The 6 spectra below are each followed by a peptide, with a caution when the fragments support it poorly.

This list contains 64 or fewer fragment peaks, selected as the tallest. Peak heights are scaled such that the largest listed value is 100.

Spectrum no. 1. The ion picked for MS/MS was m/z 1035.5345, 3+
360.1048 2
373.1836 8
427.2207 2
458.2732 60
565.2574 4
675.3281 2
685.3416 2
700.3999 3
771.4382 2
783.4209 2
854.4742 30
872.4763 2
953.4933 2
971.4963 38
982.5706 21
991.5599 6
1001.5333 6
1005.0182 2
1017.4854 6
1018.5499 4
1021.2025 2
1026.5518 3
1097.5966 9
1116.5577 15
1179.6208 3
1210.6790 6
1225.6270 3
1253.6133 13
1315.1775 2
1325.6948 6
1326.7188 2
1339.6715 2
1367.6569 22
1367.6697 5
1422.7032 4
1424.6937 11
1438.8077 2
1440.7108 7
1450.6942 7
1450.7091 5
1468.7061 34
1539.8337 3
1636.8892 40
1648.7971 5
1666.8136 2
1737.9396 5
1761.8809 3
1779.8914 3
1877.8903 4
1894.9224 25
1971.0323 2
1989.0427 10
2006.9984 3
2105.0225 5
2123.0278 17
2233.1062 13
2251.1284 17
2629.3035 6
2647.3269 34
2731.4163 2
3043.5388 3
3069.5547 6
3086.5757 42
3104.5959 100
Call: RTDLTIATEDHNTPTLDIDKPIADPVSR
Chance of being right: 0.99
Modified residues: none
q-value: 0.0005
Protein match: 3-isopropylmalate dehydratase large subunit (leuC2, A0ABY3YYR6)
Observed mass: 3103.582 Da
Interpreted peaks:
- b3, 373.18
- internal PTLD, 427.22
- y4, 458.27
- b12-18^2, 675.33
- b6, 700.40
- b7, 771.44
- y8, 854.47
- y9, 982.57
- b9, 1001.53
- y10, 1097.60
- b10, 1116.56
- y11, 1210.68
- a11, 1225.63
- b11, 1253.61
- b12, 1367.66
- a13, 1440.71
- b13-18, 1450.69
- b13, 1468.71
- y14, 1539.83
- y15, 1636.89
- b15-18, 1648.80
- b15, 1666.81
- y16, 1737.94
- b16-18, 1761.88
- b16, 1779.89
- b17-17, 1877.89
- b17, 1894.92
- y18-18, 1971.03
- y18, 1989.04
- b19-18, 2105.02
- b19, 2123.03
- y20, 2233.11
- b20, 2251.13
- b24-18, 2629.30
- b24, 2647.33
- parent, 3104.60

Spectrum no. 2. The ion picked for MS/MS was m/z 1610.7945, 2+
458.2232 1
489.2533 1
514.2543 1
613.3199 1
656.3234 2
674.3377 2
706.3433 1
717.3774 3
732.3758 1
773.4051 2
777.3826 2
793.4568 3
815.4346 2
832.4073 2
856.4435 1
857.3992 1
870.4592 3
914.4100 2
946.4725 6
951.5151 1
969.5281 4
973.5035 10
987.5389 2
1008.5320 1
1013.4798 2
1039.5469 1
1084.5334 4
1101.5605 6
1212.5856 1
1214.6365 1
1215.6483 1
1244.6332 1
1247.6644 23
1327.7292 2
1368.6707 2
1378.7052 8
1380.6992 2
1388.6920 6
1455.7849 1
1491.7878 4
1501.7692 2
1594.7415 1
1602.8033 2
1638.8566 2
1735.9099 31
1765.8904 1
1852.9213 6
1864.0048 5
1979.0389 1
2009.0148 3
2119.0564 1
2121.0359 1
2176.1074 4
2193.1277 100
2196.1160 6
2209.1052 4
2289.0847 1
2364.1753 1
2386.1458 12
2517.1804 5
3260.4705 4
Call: VDGEVLEDGVAQGVSYTIGSGELLDGIDDAVK
Chance of being right: 0.90
Modified residues: none
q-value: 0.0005
Protein match: Trigger factor (tig, A0ABY3ZBJ6)
Observed mass: 3219.574 Da
Interpreted peaks:
- b6, 613.32
- y7, 717.38
- y8, 832.41
- b8, 857.40
- b9, 914.41
- b10, 1013.48
- b11, 1084.53
- b12, 1212.59
- y12, 1244.63
- b14, 1368.67
- y14, 1388.69
- y15, 1501.77
- y16, 1602.80
- y17, 1765.89
- y18, 1852.92
- y20, 2009.01
- y21-18, 2119.06
- y24, 2364.18

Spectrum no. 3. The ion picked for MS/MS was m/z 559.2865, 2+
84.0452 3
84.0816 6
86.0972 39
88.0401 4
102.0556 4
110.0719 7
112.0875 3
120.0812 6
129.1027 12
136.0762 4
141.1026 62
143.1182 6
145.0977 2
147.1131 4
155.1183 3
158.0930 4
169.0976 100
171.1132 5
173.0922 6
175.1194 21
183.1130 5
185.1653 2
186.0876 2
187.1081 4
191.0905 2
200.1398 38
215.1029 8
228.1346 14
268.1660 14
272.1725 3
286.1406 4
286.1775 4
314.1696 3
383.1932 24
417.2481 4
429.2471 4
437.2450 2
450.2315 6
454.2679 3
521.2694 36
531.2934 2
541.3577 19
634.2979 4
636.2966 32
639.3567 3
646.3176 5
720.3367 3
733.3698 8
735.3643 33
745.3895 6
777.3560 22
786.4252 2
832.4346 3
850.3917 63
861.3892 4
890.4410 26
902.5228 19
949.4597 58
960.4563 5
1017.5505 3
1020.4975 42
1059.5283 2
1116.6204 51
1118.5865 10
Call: NIIGGMDLER
Chance of being right: 0.99
Modified residues: none
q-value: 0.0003
Protein match: Modulator of FtsH protease HflK (hflK1, A0ABY3Z932)
Observed mass: 1116.558 Da
Interpreted peaks:
- immonium E-18, 84.05
- immonium L/I, 86.10
- immonium D, 88.04
- immonium E, 102.06
- immonium R-17, 112.09
- y1-17, 158.09
- y1, 175.12
- a2, 200.14
- b2, 228.13
- y3, 417.25
- y6, 720.34
- y7, 777.36
- y8, 890.44

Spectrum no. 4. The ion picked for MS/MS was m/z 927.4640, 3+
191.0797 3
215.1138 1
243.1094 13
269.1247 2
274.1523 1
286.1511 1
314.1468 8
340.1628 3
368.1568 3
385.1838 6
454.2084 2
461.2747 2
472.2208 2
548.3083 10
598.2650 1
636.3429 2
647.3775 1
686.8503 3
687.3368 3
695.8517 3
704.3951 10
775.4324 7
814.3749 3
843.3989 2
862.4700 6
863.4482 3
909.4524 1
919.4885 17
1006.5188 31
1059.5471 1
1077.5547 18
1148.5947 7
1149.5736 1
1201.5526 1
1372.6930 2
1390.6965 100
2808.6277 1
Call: AMVGRDVEVAPGAHRM(ox)EM(ox)AGAIGVPAR
Chance of being right: 0.35
Alternative assignments: another sequence or form (0.65)
Observed mass: 2779.370 Da
Interpreted peaks:
- b14-18^2, 686.85
- b14-17^2, 687.34
- b14^2, 695.85
- b14-18, 1372.69
- b14, 1390.70

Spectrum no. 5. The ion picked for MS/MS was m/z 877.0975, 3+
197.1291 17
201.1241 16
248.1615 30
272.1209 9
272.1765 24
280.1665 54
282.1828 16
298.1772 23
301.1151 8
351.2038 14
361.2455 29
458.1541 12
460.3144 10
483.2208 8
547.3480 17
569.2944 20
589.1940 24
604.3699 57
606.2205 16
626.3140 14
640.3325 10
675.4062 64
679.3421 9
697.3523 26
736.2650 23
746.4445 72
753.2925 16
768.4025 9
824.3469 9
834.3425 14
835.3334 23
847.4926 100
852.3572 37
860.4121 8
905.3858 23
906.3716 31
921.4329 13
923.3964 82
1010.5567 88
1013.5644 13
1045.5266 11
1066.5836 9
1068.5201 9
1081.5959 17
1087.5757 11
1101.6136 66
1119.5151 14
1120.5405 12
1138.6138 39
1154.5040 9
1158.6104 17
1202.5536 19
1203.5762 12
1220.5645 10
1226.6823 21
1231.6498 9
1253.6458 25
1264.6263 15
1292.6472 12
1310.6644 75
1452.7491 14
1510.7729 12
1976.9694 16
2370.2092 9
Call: TGSDNMFVAPVTVGDGAYTAAGSVITK
Chance of being right: 0.99
Modified residues: none
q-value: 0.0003
Protein match: Bifunctional protein GlmU (glmU, A0ABY3ZA39)
Observed mass: 2628.271 Da
Interpreted peaks:
- internal PV, 197.13
- internal VT, 201.12
- y2, 248.16
- internal PVT-18, 280.17
- internal PVT, 298.18
- internal GDGA, 301.12
- y3, 361.25
- b5-17, 458.15
- y4, 460.31
- y5, 547.35
- internal PVTVGD, 569.29
- b6-17, 589.19
- y6, 604.37
- b6, 606.22
- y7, 675.41
- b7-17, 736.27
- y8, 746.44
- b7, 753.29
- b8-18, 834.34
- b8-17, 835.33
- y9, 847.49
- b8, 852.36
- b9-18, 905.39
- b9-17, 906.37
- b9, 923.40
- y10, 1010.56
- y11, 1081.60
- b11, 1119.52
- y12, 1138.61
- b12-18, 1202.55
- b12, 1220.56
- y13, 1253.65
- y26^2, 1264.63
- y14-18, 1292.65
- y14, 1310.66
- y16, 1510.77

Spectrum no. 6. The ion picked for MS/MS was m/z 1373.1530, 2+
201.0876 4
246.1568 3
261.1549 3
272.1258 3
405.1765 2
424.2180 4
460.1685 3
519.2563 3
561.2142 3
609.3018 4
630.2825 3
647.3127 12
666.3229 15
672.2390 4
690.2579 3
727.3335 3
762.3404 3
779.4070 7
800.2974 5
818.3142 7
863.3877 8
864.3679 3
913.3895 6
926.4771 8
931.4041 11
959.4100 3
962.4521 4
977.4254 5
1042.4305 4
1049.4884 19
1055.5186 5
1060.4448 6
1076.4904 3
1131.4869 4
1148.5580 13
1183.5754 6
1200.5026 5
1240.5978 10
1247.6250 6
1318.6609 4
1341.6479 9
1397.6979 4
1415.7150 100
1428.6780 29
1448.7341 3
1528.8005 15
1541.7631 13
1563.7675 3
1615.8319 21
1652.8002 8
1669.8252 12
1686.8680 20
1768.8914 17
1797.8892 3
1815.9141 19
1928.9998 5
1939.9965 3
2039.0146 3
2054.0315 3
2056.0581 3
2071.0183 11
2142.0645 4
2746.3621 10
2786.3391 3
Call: GFAEAESDGIVQISTGGAEFLGGQYNK
Chance of being right: 0.99
Modified residues: none
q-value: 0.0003
Protein match: Fructose-bisphosphate aldolase (fba2, A0ABY3Z4Z8)
Observed mass: 2744.291 Da
Interpreted peaks:
- y2, 261.15
- internal AEA, 272.13
- b4, 405.18
- y3, 424.22
- y5, 609.30
- y6, 666.32
- y7, 779.41
- y8, 926.48
- b10-18, 959.41
- b10, 977.43
- y9, 1055.52
- b11, 1076.49
- y11, 1183.58
- y12, 1240.60
- y13, 1341.65
- y14, 1428.68
- y15, 1541.76
- y16-17, 1652.80
- y16, 1669.83
- y17, 1768.89
- y20, 2054.03

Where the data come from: This sample is of Streptomyces rimosus subsp. rimosus origin. Proteins were subjected to digestion with trypsin. Measured on Q Exactive HF. The software merged each recognised isotope cluster into one peak at charge 1.